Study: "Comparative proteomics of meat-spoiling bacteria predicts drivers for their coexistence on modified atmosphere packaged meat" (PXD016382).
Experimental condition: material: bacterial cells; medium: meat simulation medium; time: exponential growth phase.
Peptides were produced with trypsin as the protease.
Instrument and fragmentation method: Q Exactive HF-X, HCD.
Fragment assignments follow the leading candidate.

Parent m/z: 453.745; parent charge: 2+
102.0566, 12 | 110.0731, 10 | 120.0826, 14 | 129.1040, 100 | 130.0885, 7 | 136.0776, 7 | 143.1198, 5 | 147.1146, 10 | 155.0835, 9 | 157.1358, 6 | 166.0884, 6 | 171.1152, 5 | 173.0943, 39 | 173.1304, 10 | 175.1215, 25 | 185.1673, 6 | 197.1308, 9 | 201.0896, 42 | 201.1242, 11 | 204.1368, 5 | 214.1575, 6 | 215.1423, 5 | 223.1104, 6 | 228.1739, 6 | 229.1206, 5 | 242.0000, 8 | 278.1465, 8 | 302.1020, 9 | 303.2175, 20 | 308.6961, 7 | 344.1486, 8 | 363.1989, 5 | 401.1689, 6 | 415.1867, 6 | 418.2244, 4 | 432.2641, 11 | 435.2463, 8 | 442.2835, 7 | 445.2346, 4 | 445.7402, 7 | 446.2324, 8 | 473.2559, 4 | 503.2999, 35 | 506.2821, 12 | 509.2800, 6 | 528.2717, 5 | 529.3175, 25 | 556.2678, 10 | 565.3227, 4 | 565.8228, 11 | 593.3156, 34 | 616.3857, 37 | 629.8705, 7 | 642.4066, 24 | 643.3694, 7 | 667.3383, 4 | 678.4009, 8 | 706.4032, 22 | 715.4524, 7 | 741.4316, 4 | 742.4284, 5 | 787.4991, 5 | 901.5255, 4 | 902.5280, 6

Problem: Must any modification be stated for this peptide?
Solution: Yes. What should be reported: oxidation on M7.

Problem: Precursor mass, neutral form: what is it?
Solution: The value is 905.475 Da, the product of (m/z − 1.00728) and 2.

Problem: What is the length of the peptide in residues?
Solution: 8 amino acid residues.

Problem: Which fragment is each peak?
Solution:
* 175.1215 = y1
* 435.2463 = y3
* 506.2821 = y4
* 593.3156 = y5
* 706.4032 = y6
* 418.2244 = y7^2
* 201.0896 = b2
* 442.2835 = y4-CH4SO
* 529.3175 = y5-CH4SO
* 642.4066 = y6-CH4SO
* 173.0943 = a2
* 445.2346 = parent-NH3^2
* 102.0566 = E immonium

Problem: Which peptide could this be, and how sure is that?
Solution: AELSALM[Oxidation]R
P(correct): 0.99
Lower-ranked matches: nothing close